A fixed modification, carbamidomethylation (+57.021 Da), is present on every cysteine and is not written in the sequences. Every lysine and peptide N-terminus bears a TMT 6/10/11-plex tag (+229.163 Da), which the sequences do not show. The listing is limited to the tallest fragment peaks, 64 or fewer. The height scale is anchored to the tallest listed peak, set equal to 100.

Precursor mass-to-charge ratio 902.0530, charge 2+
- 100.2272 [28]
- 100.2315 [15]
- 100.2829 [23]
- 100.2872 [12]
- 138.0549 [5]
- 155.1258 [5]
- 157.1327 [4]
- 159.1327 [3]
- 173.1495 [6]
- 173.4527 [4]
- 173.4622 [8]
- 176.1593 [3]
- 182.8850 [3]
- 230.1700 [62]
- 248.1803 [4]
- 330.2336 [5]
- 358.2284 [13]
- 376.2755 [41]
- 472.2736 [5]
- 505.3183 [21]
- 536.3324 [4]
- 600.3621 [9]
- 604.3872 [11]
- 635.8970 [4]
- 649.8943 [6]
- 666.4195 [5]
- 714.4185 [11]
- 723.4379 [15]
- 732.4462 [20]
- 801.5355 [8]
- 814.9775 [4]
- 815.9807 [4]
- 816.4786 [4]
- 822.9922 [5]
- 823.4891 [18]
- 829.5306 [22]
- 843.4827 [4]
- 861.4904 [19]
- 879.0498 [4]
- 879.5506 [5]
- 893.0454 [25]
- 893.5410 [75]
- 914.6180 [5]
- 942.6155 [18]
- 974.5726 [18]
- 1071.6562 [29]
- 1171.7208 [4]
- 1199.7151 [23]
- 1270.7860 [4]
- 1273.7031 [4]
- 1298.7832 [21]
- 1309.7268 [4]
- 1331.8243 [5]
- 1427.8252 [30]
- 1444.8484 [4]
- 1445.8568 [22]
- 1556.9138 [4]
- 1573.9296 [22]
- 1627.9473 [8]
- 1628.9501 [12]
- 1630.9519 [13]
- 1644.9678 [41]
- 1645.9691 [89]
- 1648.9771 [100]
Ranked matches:
1. QNKLEQVEK (confidence 99%)
Elemental formula: C71[13C]12H142N17[15N]3O23
Calculated mass: 1802.0870 Da
Mass error: +2.4 ppm
Intensity explained: 52%
Bond coverage: 8 of 8
Source protein: ATP synthase peripheral stalk subunit OSCP, mitochondrial (ATP5PO, P48047)
Organism: Homo sapiens
Order not shown by the fragments: none
Peak identities:
- precursor-NH3²⁺, 893.5410
- whole tag, 230.1700
- y1, 376.2755
- b8, 1427.8252
- b5, 1071.6562
- precursor-H2O²⁺, 893.0454
- b6, 1199.7151
- b3, 829.5306
- b7, 1298.7832
- y2, 505.3183
- y4, 732.4462
- y5, 861.4904
- y6, 974.5726
- b4, 942.6155
- y8²⁺, 723.4379
- b1, 358.2284
- b8²⁺, 714.4185
- y3, 604.3872
- b6²⁺, 600.3621
- a3, 801.5355
- b7²⁺, 649.8943
- a1, 330.2336
- y7, 1331.8243
- b2, 472.2736
- y7²⁺, 666.4195
- a4, 914.6180
- a6, 1171.7208
- b5²⁺, 536.3324
- y5-H2O, 843.4827
- a7, 1270.7860

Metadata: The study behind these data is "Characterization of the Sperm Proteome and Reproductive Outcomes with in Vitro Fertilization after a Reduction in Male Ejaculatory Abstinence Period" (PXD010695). organism=Homo sapiens. The sample: material: sperm from semen; clinical group: normal. Peptides were generated by digestion with trypsin. The measurements used Orbitrap Fusion as the mass spectrometer and HCD for fragmentation.